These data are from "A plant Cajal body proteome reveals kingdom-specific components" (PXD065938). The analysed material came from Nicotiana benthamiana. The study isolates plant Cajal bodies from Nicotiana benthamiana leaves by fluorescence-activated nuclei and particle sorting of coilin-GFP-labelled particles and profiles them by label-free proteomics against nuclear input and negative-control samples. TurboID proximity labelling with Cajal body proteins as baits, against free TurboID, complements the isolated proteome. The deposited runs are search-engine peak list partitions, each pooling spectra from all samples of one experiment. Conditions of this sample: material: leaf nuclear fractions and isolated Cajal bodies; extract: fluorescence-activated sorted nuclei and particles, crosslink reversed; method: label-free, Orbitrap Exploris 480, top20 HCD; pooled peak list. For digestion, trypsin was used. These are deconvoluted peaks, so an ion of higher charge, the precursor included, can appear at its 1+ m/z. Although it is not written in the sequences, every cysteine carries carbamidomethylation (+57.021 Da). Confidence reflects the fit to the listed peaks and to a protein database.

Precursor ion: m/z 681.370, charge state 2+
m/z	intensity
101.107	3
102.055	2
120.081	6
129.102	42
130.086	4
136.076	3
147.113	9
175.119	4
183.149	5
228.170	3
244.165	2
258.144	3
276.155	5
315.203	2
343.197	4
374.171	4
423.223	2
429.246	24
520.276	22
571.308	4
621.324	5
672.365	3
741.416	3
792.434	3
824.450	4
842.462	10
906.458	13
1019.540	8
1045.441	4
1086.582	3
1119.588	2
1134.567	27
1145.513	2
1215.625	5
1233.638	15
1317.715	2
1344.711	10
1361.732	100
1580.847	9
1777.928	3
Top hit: KVDLDGLTPFEK
Est. probability: 0.99
Backbone bonds with an ion: 10 of 11 | Order not fixed by the main ion series: G6-L7
Fragment ions: 101.107: a1, 102.055: imm. E, 120.081: imm. F, 129.102: y1-H2O, 130.086: y1-NH3, 147.113: y1, 228.170: b2, 258.144: y2-H2O, 276.155: y2, 315.203: a3, 343.197: b3, 374.171: internal PFE, 423.223: y3, 520.276: y4, 571.308: b5, 621.324: y5, 672.365: precursor-H2O^2+, 741.416: b7, 824.450: b8-H2O, 842.462: b8, 906.458: y8, 1019.540: y9, 1086.582: b10, 1134.567: y10, 1215.625: b11, 1233.638: y11, 1361.732: precursor